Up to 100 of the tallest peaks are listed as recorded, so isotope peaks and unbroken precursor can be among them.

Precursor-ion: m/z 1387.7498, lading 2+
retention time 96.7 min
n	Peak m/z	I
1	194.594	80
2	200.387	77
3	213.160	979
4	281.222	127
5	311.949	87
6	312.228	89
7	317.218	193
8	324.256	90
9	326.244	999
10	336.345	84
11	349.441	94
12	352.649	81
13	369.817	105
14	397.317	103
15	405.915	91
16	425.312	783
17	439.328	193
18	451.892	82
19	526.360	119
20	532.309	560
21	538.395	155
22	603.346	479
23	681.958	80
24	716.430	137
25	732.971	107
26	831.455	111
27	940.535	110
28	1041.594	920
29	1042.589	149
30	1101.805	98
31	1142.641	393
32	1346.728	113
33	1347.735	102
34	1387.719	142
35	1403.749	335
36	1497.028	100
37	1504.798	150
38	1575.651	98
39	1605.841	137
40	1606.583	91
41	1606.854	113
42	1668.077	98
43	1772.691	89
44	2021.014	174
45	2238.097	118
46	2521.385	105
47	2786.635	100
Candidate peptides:
#1 VLIVITDGEQTTTGGFTPLDIASQGIK, probability 99%
Molecular formula: C123H204N30O42 | Monoisotopic mass: 2773.4749 Da | Error: +3.6 ppm | Explained intensity: 75% | Backbone bonds with an ion: 17 of 26 | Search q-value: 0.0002 | Measured neutral mass: 2773.485 Da | Order not shown by the fragments: V1-L2, T6-D7, G8-E9, Q10-T11, G15-F16, P18-L19, S23-Q24, G25-K27
Identified fragments:
213.16	b2
317.22	y3
326.24	b3
397.32	a4
425.31	b4
439.33	int(LIVI)
532.31	y5
538.40	b5
603.35	y6
716.43	y7
831.46	y8
940.54	b9
1041.59	y10
1042.59	y10 M+1
1142.64	y11
1346.73	y13
1347.74	y13 M+1
1403.75	y14
1504.80	y15
1605.84	y16
1606.85	y16 M+1
2021.01	y20

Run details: Digest: trypsin. MS instrument: Q Exactive.